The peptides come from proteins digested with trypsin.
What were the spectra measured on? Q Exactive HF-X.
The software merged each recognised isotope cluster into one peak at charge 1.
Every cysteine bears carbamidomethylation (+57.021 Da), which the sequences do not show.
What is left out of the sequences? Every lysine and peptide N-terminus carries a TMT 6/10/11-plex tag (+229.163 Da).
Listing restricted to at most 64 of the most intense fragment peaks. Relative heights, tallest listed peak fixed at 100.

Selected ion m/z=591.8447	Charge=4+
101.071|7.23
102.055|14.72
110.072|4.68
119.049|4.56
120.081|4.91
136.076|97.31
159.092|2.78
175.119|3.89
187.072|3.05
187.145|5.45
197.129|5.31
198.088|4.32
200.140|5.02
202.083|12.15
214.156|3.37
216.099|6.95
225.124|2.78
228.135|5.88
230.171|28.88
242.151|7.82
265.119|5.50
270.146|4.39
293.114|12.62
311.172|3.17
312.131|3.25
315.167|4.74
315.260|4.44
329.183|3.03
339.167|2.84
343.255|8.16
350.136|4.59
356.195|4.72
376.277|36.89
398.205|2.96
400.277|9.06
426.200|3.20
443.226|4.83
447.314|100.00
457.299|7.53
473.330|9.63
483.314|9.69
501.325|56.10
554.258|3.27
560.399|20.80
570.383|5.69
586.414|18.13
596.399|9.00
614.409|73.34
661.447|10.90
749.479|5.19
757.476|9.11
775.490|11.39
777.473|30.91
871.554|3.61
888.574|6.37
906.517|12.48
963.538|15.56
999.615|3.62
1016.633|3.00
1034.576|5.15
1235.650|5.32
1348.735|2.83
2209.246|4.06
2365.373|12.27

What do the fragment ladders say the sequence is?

The precursor m/z of 591.8447 at charge 4+ translates to a neutral mass of 2363.350 Da.

Beginning at water plus a proton (19.018), read the y ions from the C-terminus:
y1 376.277: +357.259 = K(+229.16)
y2 447.314: +71.037 = A
y3 560.399: +113.085 = L/I
y4 661.447: +101.048 = T
y5 775.490: +114.043 = N
y6 888.574: +113.084 = L/I
y7 1016.633: +128.059 = Q
Interval from the last y ion to the full peptide (MH+): 1347.72 = an unread stretch

b ions, from the N-terminus, starting at a proton (1.007):
b1 343.255: +342.248 = L/I with the terminal +229.16
b2 400.277: +57.022 = G
b3 501.325: +101.048 = T
b4 614.409: +113.084 = L/I
b5 777.473: +163.064 = Y
b6 906.517: +129.044 = E
b7 963.538: +57.021 = G
b8 1034.576: +71.038 = A
b10 1235.650: +201.074 = a mass that would fit N + S
b11 1348.735: +113.085 = L/I

From these steps alone: LGTLYEGA<gap 201.074>LQLNTLAK. L stands for leucine or isoleucine, which have the same mass.

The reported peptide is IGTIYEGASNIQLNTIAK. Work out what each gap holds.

- SN: calculated 201.075, observed 201.074
Calculated mass 2363.347 Da; observed 2363.350 Da.

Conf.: confident, 99%
Assigned peaks: {"y1 +K": 376.277, "y2 +A": 447.314, "y3 +I": 560.399, "y4 +T": 661.447, "y5 +N": 775.490, "y6 +L": 888.574, "y7 +Q": 1016.633, "b1 +I": 343.255, "b2 +G": 400.277, "b3 +T": 501.325, "b4 +I": 614.409, "b5 +Y": 777.473, "b6 +E": 906.517, "b7 +G": 963.538, "b8 +A": 1034.576, "b10 +SN": 1235.650, "b11 +I": 1348.735, "y5-18": 757.476, "y6-17": 871.554, "y7-17": 999.615, "b3-18": 483.314, "b4-18": 596.399, "a1": 315.260, "a3": 473.330, "a4": 586.414, "a5": 749.479, "internal EG": 187.072, "internal NT-18": 198.088, "internal NI-28": 200.140, "internal SN": 202.083, "internal IQ-28": 214.156, "internal NT": 216.099, "internal NI": 228.135, "internal IQ": 242.151, "internal YE-28": 265.119, "internal YE": 293.114, "internal LNT-18": 311.172, "internal SNI": 315.167, "internal LNT": 329.183, "internal YEG": 350.136, "internal NIQ": 356.195, "internal SNIQ": 443.226, "immonium Q": 101.071, "immonium E": 102.055, "immonium Y": 136.076, "cleaved tag": 230.171}